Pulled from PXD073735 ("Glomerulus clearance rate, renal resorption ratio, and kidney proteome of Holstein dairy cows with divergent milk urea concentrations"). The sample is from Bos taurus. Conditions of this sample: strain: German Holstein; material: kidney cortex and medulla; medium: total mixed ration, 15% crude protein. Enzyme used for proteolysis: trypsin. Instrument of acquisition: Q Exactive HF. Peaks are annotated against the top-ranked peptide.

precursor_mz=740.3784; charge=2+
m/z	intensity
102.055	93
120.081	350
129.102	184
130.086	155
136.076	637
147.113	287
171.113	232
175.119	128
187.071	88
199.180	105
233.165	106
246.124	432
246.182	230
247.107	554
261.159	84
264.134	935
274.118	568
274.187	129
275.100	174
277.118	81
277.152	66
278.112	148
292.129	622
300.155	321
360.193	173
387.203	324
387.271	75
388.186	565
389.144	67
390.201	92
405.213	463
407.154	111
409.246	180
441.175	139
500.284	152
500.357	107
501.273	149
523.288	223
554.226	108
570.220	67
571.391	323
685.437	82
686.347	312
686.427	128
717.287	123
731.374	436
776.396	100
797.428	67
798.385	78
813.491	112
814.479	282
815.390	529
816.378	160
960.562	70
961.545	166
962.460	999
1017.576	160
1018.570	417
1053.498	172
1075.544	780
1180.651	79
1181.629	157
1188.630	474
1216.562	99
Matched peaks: 102.055 = imm E, 120.081 = imm F, 129.102 = y1-H2O, 130.086 = y1-NH3, 136.076 = imm Y, 147.113 = y1, 233.165 = internal LF-CO, 246.182 = y2, 261.159 = internal LF, 264.134 = a2, 274.118 = b2-H2O, 275.100 = b2-NH3, 277.118 = internal FE, 277.152 = internal YI, 278.112 = internal YN, 292.129 = b2, 387.203 = b3-H2O, 388.186 = b3-NH3, 389.144 = internal EYN-H2O, 390.201 = internal LFE, 405.213 = b3, 407.154 = internal EYN, 409.246 = y3, 441.175 = internal YNY, 500.284 = b4-H2O, 501.273 = b4-NH3, 523.288 = y4, 554.226 = internal FEYN, 570.220 = internal EYNY, 686.347 = y5, 731.374 = precursor-H2O²⁺, 776.396 = b6-H2O, 815.390 = y6, 962.460 = y7, 1053.498 = b8-H2O, 1075.544 = y8, 1188.630 = y9, 1216.562 = b9-H2O
Ranking:
1. QYILFEYNYVK | 99%
Modified residues: none; Elemental formula: C73H102N14O19; Precursor mass error: -1.6 ppm; Matched intensity: 70%; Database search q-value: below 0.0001; Organism: Bos taurus; Neutral mass: 1478.742 Da
Probably co-isolated: LGEYGFQNALIVR, 2+, precursor 740.40. Ions: 171.113 = b2, 175.119 = y1, 274.187 = y2, 300.155 = b3, 387.271 = y3, 500.357 = y4, 571.391 = y5, 685.437 = y6, 813.491 = y7, 960.562 = y8, 1017.576 = y9, 1180.651 = y10